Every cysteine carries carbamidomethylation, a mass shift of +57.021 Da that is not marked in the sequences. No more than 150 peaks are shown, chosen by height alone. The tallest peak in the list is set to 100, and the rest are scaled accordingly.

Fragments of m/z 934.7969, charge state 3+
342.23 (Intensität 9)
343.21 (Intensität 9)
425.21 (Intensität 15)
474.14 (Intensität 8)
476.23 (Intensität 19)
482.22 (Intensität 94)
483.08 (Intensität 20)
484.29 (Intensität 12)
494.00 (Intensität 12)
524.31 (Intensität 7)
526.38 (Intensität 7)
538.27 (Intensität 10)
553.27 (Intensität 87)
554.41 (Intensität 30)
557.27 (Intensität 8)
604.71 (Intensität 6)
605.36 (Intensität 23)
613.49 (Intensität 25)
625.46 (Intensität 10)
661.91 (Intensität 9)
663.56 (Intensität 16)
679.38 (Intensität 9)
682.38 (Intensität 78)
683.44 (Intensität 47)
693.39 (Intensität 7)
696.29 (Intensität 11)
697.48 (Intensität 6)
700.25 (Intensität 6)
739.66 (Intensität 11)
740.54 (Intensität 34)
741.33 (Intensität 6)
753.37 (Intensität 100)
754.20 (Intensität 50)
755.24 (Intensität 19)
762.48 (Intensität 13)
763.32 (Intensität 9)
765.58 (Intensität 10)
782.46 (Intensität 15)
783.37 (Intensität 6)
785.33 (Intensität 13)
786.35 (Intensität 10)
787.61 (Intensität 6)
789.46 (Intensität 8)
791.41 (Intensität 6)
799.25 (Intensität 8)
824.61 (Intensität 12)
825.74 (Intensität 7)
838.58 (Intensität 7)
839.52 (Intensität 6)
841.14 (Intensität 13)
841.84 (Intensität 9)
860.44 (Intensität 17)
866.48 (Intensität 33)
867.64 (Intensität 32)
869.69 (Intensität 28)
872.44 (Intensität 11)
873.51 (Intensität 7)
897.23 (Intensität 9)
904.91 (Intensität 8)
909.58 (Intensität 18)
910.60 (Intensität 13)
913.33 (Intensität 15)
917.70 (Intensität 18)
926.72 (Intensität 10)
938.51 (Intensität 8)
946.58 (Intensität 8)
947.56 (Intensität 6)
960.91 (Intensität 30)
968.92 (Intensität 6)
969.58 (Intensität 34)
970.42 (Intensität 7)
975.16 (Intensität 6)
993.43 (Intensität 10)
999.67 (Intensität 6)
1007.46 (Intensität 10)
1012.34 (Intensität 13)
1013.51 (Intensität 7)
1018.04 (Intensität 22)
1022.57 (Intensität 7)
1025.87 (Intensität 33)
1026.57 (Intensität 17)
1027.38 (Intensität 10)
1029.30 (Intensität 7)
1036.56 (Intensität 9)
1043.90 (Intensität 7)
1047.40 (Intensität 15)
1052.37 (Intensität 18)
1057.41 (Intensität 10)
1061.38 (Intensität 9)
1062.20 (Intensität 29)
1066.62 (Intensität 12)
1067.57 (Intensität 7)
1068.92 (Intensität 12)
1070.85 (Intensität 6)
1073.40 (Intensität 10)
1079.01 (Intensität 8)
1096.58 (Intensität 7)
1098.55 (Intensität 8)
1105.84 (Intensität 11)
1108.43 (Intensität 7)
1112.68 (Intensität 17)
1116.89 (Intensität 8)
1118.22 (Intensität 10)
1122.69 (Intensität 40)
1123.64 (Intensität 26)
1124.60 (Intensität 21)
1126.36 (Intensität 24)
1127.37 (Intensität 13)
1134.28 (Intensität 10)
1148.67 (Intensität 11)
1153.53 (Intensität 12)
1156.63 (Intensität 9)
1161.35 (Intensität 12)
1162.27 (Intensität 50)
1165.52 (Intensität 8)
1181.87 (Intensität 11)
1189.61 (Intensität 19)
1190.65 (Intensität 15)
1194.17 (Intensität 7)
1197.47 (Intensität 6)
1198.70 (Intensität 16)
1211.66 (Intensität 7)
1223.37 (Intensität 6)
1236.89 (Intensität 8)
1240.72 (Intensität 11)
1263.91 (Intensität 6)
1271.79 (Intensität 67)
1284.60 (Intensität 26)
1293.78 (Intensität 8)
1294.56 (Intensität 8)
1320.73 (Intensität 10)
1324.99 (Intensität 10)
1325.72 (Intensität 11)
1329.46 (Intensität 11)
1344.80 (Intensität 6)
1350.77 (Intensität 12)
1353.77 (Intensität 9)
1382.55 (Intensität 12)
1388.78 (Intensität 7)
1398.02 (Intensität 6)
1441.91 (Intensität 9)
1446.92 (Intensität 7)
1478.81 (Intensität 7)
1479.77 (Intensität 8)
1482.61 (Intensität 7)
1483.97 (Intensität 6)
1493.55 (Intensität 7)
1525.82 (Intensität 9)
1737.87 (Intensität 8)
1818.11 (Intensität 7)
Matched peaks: 425.21 y3 | 482.22 y4 | 553.27 y5 | 682.38 y6 | 753.37 y7 | 866.48 y8 | 1122.69 y11 | 1350.77 y13 | 1478.81 y14 | 789.46 y15++ | 476.23 b4 | 1112.68 b10 | 613.49 b11++ | 841.14 b15++ | 1737.87 b16 | 869.69 b16++ | 1025.87 b19++ | 1061.38 b20++ | 1161.35 b22++ | 1189.61 b23++ | 860.44 b16-H2O++ | 483.08 y4 iso1 | 554.41 y5 iso1 | 754.20 y7 iso1 | 1123.64 y11 iso1
Assignment: M(ox)NVN(deam)HLDAVTLVQDLGQALAEAGYDK
Reliability: 45%
Other candidates: M(ox)N(deam)VNHLDAVTLVQDLGQALAEAGYDK - 40%; M(ox)NVNHLDAVTLVQ(deam)DLGQALAEAGYDK - 5%
The doubt is over which residue is modified.
Source protein: Triosephosphate isomerase (tpiA, U1GGV1) | Protein positions: 13-38 | Organism: Cutibacterium granulosum | Precursor neutral mass: 2801.369 Da

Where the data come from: The sample was prepared from Cutibacterium granulosum DSM 20700. The protease here was trypsin. The peptide ions were fragmented by CID; the mass spectrometer was Orbitrap Fusion Lumos. Low-resolution MS/MS; allow 0.5 m/z on fragment masses.